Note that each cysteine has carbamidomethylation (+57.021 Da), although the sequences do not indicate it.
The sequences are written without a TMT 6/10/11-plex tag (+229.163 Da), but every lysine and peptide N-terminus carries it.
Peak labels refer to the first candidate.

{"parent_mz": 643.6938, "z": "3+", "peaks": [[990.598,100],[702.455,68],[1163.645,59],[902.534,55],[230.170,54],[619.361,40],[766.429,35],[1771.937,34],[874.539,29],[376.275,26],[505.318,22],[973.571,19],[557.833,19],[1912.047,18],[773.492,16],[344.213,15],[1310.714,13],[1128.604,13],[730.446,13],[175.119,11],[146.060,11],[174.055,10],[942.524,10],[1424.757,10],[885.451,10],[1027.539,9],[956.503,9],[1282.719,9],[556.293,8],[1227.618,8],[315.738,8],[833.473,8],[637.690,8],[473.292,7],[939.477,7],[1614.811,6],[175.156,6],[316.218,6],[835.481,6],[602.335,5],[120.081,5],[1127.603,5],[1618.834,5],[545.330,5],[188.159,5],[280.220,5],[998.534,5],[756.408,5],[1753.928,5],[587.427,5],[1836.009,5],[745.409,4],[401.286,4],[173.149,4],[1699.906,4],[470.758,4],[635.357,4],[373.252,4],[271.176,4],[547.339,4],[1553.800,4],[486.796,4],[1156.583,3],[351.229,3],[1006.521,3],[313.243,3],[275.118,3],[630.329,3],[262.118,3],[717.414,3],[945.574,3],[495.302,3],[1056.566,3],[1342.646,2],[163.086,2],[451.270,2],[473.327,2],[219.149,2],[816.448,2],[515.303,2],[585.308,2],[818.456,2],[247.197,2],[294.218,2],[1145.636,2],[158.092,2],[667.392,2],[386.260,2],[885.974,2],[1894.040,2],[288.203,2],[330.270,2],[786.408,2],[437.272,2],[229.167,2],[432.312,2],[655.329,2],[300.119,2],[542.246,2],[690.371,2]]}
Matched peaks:
mz,ion
702.455,b2
1163.645,b6
902.534,b4
230.170,intact tag
619.361,y3
766.429,y4
874.539,a4
376.275,y1
505.318,y2
973.571,b5
773.492,b3
1310.714,b7
1424.757,b8
1027.539,y6
956.503,y5
1282.719,a7
1227.618,y8
637.690,prec-H2O+++
939.477,y5-NH3
602.335,y3-NH3
120.081,imm F
587.427,b1
1553.800,b9
1156.583,y7
262.118,int AW[Trp->Kynurenin]
945.574,a5
1342.646,y9
294.218,b1++
1145.636,b6-H2O
Potential peptides:
1. KDAEAW[Trp->Kynurenin]FNEK, 0.90
PTMs: oxidation to kynurenine on W6
Formula: C79[13C]12H140N17[15N]3O25
Calculated monoisotopic mass: 1928.0612 Da
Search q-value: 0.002
From protein: Keratin, type I cytoskeletal 10 (KRT10, P13645)
Taxon: Homo sapiens
Precursor neutral mass: 1928.060 Da
Order not fixed by the main ion series: none

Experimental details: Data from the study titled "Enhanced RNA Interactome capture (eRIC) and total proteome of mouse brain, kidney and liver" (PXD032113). The analysed material came from Mus musculus. Digestion was done with trypsin. The peptides were measured on Orbitrap Fusion Lumos.